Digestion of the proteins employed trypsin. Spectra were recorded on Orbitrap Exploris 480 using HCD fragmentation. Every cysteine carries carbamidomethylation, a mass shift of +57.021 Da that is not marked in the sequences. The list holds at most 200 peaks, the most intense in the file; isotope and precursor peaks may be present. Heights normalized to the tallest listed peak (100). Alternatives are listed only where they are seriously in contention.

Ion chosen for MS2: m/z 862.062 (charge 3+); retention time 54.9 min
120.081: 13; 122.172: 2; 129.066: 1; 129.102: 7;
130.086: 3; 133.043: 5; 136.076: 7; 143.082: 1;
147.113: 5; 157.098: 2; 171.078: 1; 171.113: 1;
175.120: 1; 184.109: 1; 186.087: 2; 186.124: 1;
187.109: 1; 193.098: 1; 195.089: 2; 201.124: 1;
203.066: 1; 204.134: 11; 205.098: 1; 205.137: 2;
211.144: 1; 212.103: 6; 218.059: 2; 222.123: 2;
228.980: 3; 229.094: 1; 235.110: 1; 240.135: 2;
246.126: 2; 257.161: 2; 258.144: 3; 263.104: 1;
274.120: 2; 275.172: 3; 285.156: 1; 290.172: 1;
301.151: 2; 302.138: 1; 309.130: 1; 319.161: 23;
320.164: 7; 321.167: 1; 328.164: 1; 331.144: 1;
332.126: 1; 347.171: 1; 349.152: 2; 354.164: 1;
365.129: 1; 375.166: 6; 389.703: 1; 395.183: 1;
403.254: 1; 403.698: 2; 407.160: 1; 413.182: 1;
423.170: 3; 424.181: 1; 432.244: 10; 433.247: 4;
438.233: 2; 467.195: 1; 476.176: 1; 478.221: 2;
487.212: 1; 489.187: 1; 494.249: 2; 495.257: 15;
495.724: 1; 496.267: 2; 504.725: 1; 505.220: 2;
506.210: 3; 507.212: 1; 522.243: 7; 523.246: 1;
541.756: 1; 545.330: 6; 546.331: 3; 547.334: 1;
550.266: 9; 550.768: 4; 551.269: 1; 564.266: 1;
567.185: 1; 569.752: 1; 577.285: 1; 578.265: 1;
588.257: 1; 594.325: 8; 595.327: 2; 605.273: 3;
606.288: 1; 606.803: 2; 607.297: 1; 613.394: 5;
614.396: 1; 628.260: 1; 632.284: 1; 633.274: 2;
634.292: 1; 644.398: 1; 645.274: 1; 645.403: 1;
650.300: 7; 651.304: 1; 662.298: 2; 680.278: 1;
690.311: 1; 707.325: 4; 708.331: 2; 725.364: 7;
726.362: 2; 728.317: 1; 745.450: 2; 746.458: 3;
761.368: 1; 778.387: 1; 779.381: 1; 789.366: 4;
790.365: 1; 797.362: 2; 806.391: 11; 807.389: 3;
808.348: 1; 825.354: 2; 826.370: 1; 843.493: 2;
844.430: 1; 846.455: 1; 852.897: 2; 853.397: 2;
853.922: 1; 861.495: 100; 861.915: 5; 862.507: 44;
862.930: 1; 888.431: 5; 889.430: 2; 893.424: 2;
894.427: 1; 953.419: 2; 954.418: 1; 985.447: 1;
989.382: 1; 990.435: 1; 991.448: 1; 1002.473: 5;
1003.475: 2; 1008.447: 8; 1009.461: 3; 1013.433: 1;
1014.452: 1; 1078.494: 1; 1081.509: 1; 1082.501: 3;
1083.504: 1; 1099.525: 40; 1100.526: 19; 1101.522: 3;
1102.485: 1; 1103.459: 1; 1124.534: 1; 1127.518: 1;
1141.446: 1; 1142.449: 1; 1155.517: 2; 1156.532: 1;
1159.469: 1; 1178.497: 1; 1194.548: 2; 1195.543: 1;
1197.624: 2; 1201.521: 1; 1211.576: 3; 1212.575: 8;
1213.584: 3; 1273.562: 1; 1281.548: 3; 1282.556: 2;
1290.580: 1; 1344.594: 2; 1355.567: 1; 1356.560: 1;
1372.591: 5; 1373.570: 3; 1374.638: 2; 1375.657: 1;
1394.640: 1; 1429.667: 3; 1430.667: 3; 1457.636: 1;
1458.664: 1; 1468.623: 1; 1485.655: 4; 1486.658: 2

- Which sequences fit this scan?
  GHNNVQGVSDFGCLPNYMVGYQK 99%

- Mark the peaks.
  - imm(F), 120.081
- y(1)-18, 129.102
- y(1)-17, 130.086
- imm(C(cam)), 133.043
- imm(Y), 136.076
- y(1), 147.113
- int GV, 157.098
- int PN-28, 184.109
- int QG, 186.087
- int VS, 187.109
- b(2), 195.089
- int SD, 203.066
- int FG, 205.098
- int LP, 211.144
- int PN, 212.103
- int GC, 218.059
- int NN, 229.094
- int DF-28, 235.110
- int CL-28, 246.126
- y(2)-18, 257.161
- y(2)-17, 258.144
- int DF, 263.104
- int CL, 274.120
- y(2), 275.172
- int VQG, 285.156
- int VSD, 302.138
- b(3), 309.130
- int NNV, 328.164
- int GCL, 331.144
- int GYQ, 349.152
- b(7)^2, 354.164
- int FGC, 365.129
- int PNY, 375.166
- b(8)-17^2, 395.183
- b(8)^2, 403.698
- b(4), 423.170
- y(3), 438.233
- a(5), 494.249
- y(4), 495.257
- b(10)-18^2, 495.724
- b(10)^2, 504.725
- b(5)-17, 505.220
- int PNYM, 506.210
- int PNYM iso1, 507.212
- b(5), 522.243
- b(5) iso1, 523.246
- y(9)-17^2, 541.756
- y(9)^2, 550.266
- y(9)^2 iso1, 550.768
- y(9)^2 iso2, 551.269
- b(11)-17^2, 569.752
- b(11)^2, 578.265
- y(5), 594.325
- y(5) iso1, 595.327
- int PNYMV, 605.273
- y(10)^2, 606.803
- b(6)-18, 632.284
- b(6)-17, 633.274
- b(6), 650.300
- b(6) iso1, 651.304
- int PNYMVG, 662.298
- b(7), 707.325
- b(7) iso1, 708.331
- y(6), 725.364
- y(6) iso1, 726.362
- b(8)-17, 789.366
- b(8)-17 iso1, 790.365
- b(8), 806.391
- b(8) iso1, 807.389
- y(7), 888.431
- y(7) iso1, 889.430
- b(9), 893.424
- b(9) iso1, 894.427
- y(8)-17, 985.447
- b(10)-18, 990.435
- y(8), 1002.473
- y(8) iso1, 1003.475
- b(10), 1008.447
- y(19)^2, 1081.509
- y(9)-17, 1082.501
- y(9)-17 iso1, 1083.504
- y(9), 1099.525
- y(9) iso1, 1100.526
- y(9) iso2, 1101.522
- a(11), 1127.518
- b(11), 1155.517
- y(12), 1429.667
- y(12) iso1, 1430.667
- b(14)-17, 1468.623
- b(14), 1485.655
- b(14) iso1, 1486.658

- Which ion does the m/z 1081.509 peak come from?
  m/z 1081.509 represents y(19)^2, namely the last 19 residues (VQGVSDFGCLPNYMVGYQK), charge 2+.

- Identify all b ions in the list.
  b2, b3, b4, b5, b6, b7, b8, b9, b10, b11 and b14.

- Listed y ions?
  y1, y2, y3, y4, y5, y6, y7, y8, y9, y10, y12 and y19.

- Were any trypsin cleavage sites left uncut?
  Missed sites: 0.